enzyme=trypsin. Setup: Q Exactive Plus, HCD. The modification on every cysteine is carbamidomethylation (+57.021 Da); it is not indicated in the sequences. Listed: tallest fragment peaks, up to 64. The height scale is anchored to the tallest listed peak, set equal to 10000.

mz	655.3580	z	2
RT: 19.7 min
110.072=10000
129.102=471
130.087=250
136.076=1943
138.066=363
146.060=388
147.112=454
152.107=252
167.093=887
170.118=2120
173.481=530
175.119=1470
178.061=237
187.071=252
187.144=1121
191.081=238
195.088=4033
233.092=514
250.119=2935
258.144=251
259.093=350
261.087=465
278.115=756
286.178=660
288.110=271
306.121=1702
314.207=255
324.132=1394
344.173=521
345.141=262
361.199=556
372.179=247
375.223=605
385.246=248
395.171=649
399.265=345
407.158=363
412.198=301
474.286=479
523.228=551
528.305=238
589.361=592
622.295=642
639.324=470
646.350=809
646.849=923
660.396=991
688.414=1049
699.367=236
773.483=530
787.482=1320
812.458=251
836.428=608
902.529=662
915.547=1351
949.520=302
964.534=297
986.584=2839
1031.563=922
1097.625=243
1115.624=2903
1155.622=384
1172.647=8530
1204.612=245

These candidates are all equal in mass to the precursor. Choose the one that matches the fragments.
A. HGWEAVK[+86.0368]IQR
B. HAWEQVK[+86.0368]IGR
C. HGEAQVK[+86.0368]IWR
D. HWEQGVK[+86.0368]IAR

Pick C, HGEAQVK[+86.0368]IWR. b and y ions with a match: 4 for A, 2 for B, 16 for C and 2 for D.

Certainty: 90%
What each peak is: 175.12 -> y1, 361.20 -> y2, 474.29 -> y3, 688.41 -> y4, 787.48 -> y5, 915.55 -> y6, 986.58 -> y7, 1115.62 -> y8, 1172.65 -> y9, 195.09 -> b2, 324.13 -> b3, 395.17 -> b4, 523.23 -> b5, 622.30 -> b6, 836.43 -> b7, 949.52 -> b8, 344.17 -> y2-NH3, 1155.62 -> y9-NH3, 306.12 -> b3-H2O, 167.09 -> a2, 646.35 -> precursor-H2O(2+), 646.85 -> precursor-NH3(2+), 187.07 -> internal GE, 314.21 -> internal VK[+86.0368], 110.07 -> Imm-H